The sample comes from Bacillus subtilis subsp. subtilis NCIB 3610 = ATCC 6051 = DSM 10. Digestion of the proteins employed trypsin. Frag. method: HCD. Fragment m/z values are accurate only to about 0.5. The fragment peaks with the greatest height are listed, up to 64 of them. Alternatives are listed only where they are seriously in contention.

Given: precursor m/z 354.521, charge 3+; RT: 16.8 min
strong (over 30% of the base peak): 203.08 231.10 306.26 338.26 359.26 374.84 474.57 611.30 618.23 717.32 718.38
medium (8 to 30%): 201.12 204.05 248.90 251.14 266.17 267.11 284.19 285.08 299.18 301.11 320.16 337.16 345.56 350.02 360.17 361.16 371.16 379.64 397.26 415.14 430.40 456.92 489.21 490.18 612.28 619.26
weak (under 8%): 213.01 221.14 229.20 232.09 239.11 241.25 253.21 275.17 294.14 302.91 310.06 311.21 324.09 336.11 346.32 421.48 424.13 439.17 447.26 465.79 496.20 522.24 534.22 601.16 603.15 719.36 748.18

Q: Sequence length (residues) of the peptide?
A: 9 residues long.

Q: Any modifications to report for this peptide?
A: None to report.

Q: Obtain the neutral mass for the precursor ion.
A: 1060.541 Da [(m/z − 1.00728) × 3].

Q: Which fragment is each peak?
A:
mz,ion
359.26,y(3) +ALR
611.30,y(5) +HD
306.26,y(5)++
374.84,y(6)++ +H
474.57,y(8)++ or y(4)
612.28,y(5) isotope

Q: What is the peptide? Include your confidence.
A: LAEHHDALR
Confidence: 90%
Could also be: IAEHHDALR (prob. 5%)
These differ only by I and L, which have the same mass.

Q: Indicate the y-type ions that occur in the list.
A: y3, y5 and y6.